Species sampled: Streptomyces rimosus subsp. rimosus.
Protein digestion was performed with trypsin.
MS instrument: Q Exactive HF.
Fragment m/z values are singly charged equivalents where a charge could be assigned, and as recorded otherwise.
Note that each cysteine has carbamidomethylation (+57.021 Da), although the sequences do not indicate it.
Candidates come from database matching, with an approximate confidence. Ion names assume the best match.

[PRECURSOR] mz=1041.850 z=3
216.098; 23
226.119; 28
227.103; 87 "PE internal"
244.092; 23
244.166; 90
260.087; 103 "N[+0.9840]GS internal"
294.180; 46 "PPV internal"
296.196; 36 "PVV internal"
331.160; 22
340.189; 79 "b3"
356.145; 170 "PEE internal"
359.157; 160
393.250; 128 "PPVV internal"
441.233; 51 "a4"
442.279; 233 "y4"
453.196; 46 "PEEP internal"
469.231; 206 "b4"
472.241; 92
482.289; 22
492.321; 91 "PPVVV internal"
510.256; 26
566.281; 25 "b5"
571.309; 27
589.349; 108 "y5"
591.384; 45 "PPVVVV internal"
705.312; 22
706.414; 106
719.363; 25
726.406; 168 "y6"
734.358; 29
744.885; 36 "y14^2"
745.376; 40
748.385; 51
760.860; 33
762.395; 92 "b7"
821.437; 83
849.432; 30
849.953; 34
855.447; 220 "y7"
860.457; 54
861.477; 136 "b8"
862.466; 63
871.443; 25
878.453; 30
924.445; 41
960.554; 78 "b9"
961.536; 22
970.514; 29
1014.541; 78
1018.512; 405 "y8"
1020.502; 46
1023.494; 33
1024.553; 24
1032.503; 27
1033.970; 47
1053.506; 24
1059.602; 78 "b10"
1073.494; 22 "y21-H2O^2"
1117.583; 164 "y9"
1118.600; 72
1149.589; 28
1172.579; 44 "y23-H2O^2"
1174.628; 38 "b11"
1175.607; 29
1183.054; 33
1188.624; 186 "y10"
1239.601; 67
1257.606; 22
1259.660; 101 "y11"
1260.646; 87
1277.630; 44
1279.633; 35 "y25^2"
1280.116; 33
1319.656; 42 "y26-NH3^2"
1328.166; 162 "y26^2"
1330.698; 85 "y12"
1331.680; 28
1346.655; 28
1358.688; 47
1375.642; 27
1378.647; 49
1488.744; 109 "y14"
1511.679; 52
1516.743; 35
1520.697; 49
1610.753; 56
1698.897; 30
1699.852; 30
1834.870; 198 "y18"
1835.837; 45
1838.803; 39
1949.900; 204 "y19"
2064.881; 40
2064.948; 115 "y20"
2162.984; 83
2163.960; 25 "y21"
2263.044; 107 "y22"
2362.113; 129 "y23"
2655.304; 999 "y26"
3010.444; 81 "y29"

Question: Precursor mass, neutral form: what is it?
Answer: M = (m/z − 1.00728) × 3 = 3122.528 Da.

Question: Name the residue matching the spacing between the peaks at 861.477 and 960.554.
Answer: The gap amounts to 99.077; the matching residue is valine (V) at residue mass 99.068.

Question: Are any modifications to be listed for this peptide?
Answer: Yes. To be listed: deamidation on N12.

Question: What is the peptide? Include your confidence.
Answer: LPEEPPVVVVDN[+0.9840]GSSDGTAAAVYEHFPAVR
How sure: 95%

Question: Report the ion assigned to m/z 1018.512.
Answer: That peak, m/z 1018.512, is y8: the last 8 residues (YEHFPAVR), charge 1+.

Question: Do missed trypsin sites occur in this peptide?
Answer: There are none.

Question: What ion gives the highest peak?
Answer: m/z 2655.304 is labelled y26, which refers to the last 26 residues (PPVVVVDNGSSDGTAAAVYEHFPAVR), charge 1+.

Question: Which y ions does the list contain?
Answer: y4, y5, y6, y7, y8, y9, y10, y11, y12, y14, y18, y19, y20, y21, y22, y23, y25, y26 and y29.